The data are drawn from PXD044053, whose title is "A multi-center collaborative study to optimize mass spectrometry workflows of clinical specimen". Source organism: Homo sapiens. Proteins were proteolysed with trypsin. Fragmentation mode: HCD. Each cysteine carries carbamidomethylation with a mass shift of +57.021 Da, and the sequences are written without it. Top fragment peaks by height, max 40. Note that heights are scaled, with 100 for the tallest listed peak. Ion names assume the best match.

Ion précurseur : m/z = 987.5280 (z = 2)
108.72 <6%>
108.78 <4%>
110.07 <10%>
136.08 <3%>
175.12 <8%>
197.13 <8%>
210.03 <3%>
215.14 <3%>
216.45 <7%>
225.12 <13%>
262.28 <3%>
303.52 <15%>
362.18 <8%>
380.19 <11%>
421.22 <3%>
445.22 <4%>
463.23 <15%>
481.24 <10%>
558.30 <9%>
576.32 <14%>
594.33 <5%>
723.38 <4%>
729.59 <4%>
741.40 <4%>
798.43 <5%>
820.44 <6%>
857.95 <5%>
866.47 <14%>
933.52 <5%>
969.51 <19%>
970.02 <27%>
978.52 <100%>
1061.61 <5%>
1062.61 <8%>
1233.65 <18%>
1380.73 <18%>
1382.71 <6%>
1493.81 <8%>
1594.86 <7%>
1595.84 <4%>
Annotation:
Imm-H	110.07
y1+	175.12
a2+	215.14
b2-H2O+	225.12
b3-H2O+	362.18
b3+	380.19
b4-H2O+	463.23
b4+	481.24
b5-H2O+	576.32
b5+	594.33
b6-H2O+	723.38
b6+	741.40
b7+	798.43
y7+	820.44
y15-NH3++	857.95
y15++	866.47
y8+	933.52
precursor-H2O++	978.52
y9+	1061.61
y11+	1233.65
y12+	1380.73
y13+	1493.81
y14+	1594.86
Candidate: (+42.01)-SLHTLFGDKLCTVATLR [90%]
Mods: acetylation on the N-terminus
Chemical formula: C87H144N24O26S
Monoisotopic mass: 1973.0404 Da
Error: +0.5 ppm
Matched intensity: 69%
Source protein: Albumin (ALB, P02768)
Residues: 89-105
Organism: Homo sapiens